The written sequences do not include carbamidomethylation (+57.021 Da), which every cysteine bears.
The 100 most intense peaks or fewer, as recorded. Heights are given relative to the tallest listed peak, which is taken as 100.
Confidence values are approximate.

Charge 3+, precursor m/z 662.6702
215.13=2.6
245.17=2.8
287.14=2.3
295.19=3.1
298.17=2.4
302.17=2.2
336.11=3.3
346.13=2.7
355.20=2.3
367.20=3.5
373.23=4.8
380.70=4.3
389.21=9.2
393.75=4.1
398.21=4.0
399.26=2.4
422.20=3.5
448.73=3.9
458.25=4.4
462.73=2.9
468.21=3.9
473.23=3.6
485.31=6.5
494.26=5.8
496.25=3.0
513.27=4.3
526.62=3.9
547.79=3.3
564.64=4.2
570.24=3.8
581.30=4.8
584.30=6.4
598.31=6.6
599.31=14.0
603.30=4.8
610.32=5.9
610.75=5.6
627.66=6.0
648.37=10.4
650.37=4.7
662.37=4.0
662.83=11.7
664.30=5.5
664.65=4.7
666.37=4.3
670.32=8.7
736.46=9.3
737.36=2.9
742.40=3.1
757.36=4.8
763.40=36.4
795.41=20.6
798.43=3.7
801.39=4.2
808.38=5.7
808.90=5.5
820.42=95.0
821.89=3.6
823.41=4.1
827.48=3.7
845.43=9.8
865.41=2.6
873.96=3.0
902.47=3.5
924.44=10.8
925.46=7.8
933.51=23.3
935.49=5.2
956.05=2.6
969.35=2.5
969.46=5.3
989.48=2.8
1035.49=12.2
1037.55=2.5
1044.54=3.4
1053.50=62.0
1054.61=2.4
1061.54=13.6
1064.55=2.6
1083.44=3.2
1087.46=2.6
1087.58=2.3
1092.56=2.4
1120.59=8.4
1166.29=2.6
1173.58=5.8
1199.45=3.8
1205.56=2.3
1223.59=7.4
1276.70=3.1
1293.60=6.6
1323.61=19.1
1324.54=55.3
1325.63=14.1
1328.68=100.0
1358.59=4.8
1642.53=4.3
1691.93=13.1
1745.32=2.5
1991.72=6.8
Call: HVWASK(hib)EELGDYLQPK - about even, 40%; or something unlisted - about even, 60%
Observed mass: 1984.989 Da
Assigned peaks: y7 820.42, b8 1053.50, y6 763.40, y8 933.51, b6 795.41, b8-18 1035.49, b7 924.44, y5 648.37, b6-18^2 389.21, b10 1223.59, y4 485.31, y10-18 1173.58, b10-18^2 603.30, y8-18^2 458.25, b6^2 398.21, y9-18 1044.54, b7^2 462.73, y3-17 355.20

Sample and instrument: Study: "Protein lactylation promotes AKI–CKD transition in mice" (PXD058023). Sample organism: Mus musculus. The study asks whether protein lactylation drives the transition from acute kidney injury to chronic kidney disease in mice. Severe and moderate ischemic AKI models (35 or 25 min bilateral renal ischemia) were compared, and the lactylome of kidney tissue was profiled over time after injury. Digestion was done with trypsin. Mass spectrometer: timsTOF Pro. Multiply charged fragments may be listed at their singly charged m/z, since the data were charge-deconvoluted.